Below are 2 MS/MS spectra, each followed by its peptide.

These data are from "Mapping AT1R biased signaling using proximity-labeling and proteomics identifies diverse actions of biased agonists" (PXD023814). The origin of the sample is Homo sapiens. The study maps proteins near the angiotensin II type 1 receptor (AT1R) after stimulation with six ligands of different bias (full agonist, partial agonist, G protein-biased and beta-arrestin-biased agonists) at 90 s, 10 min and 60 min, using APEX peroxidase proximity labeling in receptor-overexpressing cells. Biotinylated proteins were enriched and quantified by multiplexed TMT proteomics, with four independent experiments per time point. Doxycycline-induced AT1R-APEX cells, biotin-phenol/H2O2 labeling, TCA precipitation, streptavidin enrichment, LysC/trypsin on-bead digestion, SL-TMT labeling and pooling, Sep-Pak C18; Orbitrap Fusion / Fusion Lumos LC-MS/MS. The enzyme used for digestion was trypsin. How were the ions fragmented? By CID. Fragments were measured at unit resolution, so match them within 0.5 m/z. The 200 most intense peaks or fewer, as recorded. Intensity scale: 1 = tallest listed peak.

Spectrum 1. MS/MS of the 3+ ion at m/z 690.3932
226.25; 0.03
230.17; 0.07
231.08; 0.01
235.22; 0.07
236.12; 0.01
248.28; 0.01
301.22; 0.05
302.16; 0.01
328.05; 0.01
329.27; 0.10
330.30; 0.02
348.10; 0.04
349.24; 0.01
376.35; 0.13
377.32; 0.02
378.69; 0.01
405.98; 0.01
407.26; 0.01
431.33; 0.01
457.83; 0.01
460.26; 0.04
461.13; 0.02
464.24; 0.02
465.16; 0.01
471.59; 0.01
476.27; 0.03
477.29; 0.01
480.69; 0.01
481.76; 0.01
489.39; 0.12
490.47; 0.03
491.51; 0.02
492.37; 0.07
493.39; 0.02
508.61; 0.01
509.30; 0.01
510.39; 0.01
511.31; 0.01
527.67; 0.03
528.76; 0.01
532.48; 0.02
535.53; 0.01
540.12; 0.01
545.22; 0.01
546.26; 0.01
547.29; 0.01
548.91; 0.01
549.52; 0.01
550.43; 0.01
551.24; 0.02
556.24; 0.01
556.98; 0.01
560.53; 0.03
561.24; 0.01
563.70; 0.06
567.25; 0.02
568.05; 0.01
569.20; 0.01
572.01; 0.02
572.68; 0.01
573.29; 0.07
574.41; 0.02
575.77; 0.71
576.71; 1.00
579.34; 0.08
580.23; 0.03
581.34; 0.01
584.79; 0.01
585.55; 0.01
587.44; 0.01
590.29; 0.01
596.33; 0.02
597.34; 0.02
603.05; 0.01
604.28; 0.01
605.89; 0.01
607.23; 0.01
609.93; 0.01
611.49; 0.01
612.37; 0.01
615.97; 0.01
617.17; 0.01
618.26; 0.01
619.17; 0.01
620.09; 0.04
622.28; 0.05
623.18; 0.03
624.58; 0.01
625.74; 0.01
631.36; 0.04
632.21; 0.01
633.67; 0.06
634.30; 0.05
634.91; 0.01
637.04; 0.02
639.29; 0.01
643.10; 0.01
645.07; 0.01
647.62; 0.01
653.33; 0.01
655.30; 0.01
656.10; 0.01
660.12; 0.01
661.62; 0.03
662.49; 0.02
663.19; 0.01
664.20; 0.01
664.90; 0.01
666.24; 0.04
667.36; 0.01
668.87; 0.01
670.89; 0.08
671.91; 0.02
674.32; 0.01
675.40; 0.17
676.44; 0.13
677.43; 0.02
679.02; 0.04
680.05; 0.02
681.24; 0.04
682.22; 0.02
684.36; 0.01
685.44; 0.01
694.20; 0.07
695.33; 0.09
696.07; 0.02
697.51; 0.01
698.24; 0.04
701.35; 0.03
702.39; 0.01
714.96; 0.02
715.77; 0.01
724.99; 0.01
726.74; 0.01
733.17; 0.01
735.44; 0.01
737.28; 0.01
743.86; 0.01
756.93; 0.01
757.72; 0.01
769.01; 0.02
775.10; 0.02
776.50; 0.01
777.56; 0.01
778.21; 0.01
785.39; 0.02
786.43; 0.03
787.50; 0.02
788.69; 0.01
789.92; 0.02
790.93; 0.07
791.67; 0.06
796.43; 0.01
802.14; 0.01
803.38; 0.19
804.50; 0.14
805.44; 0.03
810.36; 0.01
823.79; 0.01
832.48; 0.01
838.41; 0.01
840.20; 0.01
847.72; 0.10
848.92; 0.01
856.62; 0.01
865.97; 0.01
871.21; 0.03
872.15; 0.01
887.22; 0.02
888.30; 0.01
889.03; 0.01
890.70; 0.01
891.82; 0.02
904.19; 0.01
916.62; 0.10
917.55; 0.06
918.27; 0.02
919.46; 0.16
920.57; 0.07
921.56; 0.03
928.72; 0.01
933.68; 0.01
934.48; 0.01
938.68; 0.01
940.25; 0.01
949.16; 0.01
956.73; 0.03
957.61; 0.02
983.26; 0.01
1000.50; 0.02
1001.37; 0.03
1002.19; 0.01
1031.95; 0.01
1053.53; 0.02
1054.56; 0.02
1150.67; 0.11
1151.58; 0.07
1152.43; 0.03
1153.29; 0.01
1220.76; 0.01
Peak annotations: [(575.77, "y7++"), (803.38, "y4"), (675.40, "y3"), (919.46, "b6"), (376.35, "y1"), (489.39, "y2"), (1150.67, "y7"), (916.62, "y5"), (329.27, "b1"), (847.72, "b12++"), (579.34, "b3"), (920.57, "b6 iso1"), (1151.58, "y7 iso1"), (790.93, "b11++"), (492.37, "b2"), (917.55, "y5 iso1"), (301.22, "a1"), (460.26, "b6++"), (580.23, "b3 iso1"), (786.43, "y4-NH3"), (490.47, "y2 iso1"), (871.21, "y12++"), (493.39, "b2 iso1"), (551.24, "a3"), (377.32, "y1 iso1")]
Candidate sequences:
1. [TMT6plex]-VYSDPQPHIQWLK[TMT6plex] (prob. 99%)
Mods: a TMT 6/10/11-plex tag on the N-terminus and a TMT 6/10/11-plex tag on K13 | Precursor neutral mass: 2068.158 Da

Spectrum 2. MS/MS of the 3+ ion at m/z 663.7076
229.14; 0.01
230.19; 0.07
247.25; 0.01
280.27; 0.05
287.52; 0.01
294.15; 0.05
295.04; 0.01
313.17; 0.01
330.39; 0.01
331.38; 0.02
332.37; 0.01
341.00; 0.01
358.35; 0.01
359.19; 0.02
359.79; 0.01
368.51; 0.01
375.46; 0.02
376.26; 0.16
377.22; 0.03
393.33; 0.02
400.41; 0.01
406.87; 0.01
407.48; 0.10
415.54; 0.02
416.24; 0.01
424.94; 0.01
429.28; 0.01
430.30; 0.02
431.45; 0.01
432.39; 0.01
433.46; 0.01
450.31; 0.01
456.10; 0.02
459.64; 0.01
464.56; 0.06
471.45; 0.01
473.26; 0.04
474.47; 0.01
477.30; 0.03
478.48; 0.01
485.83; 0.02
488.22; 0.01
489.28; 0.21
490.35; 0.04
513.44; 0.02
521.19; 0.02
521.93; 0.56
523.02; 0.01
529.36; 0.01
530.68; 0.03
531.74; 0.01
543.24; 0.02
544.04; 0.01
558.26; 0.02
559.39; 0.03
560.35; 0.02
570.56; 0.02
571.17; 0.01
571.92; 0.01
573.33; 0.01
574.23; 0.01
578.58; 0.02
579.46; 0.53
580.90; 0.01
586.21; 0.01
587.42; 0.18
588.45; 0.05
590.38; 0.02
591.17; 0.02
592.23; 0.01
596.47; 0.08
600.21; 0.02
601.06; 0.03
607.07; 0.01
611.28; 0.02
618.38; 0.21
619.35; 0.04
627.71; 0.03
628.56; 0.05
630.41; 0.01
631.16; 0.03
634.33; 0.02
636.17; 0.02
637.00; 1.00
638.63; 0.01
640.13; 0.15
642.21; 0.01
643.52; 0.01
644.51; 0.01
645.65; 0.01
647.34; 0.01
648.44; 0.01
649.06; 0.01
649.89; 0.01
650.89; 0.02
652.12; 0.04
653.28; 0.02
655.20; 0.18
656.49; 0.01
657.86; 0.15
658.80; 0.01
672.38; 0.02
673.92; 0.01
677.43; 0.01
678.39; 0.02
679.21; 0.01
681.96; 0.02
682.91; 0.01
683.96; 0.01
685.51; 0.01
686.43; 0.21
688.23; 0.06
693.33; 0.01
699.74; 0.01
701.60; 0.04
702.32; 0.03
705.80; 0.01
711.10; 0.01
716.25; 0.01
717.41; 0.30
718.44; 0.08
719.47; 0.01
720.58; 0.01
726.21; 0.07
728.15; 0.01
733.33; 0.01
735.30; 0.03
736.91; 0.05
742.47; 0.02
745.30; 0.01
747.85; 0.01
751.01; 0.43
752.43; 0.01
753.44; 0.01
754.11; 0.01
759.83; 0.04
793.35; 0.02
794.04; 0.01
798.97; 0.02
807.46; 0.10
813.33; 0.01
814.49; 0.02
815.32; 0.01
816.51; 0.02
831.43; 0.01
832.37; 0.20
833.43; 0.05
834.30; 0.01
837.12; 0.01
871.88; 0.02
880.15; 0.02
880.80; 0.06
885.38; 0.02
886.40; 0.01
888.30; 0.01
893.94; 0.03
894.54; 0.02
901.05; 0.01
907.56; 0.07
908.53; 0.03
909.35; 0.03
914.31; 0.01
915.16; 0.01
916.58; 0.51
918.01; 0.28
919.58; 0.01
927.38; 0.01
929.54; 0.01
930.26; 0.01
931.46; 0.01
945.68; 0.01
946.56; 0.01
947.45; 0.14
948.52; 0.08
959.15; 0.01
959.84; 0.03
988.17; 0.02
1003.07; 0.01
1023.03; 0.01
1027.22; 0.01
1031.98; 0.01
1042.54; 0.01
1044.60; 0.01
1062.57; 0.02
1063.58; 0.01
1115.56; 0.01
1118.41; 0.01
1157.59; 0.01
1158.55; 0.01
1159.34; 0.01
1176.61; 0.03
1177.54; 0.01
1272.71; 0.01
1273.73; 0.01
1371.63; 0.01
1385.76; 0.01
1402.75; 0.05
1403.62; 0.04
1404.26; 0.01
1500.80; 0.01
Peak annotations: [(637.00, "b7++"), (521.93, "b5++"), (579.46, "b6++"), (751.01, "b9++"), (717.41, "y4"), (489.28, "y2"), (618.38, "y3"), (686.43, "b8++"), (832.37, "y5"), (587.42, "b1"), (376.26, "y1"), (657.86, "precursor-H2O+++"), (947.45, "y6"), (407.48, "b3++"), (807.46, "b10++"), (718.44, "y4 iso1"), (948.52, "y6 iso1"), (294.15, "b1++"), (588.45, "b1 iso1"), (833.43, "y5 iso1"), (1402.75, "y10"), (619.35, "y3 iso1"), (490.35, "y2 iso1"), (1403.62, "y10 iso1"), (377.22, "y1 iso1"), (559.39, "a1"), (1176.61, "y8"), (814.49, "y5-H2O"), (1177.54, "y8 iso1"), (815.32, "y5-H2O iso1")]
Candidate sequences:
1. [TMT6plex]-K[TMT6plex]PENDDDVEIK[TMT6plex] (prob. 99%)
Mods: a TMT 6/10/11-plex tag on the N-terminus, a TMT 6/10/11-plex tag on K1 and a TMT 6/10/11-plex tag on K11 | Precursor neutral mass: 1988.101 Da